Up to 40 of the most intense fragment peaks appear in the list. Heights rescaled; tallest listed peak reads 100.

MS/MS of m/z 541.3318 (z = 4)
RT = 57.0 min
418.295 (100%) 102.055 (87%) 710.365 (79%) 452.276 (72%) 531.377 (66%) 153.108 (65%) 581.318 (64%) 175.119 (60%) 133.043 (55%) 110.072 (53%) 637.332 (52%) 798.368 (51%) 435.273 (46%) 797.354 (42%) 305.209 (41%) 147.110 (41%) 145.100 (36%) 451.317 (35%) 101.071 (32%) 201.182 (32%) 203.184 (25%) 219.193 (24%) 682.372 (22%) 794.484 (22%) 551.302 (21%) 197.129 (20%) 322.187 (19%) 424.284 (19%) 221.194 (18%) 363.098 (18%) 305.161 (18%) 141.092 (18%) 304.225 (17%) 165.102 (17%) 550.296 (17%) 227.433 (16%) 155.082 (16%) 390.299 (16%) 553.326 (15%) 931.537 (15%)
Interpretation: [iTRAQ8plex]-LLFQLAQLHTLEK[iTRAQ8plex] (prob. 90%)
Modifications: an iTRAQ 8-plex tag on the N-terminus and an iTRAQ 8-plex tag on K13; Formula: C87[13C]14H168N24[15N]2O25; Cleavages seen: 5 of 12; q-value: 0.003; Neutral mass: 2161.298 Da; Residues the ladder does not order: F3-L8, T10-E12
Labelled peaks: 101.071: immonium Q, 102.055: immonium E, 110.072: immonium H, 305.209: intact tag, 390.299: a1, 418.295: b1, 451.317: y1, 531.377: b2, 794.484: y4, 931.537: y5

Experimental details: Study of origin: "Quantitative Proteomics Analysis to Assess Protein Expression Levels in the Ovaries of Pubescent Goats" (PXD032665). Organism of origin: Capra hircus. The protein sample was treated with trypsin for digestion. Acquired on Q Exactive HF.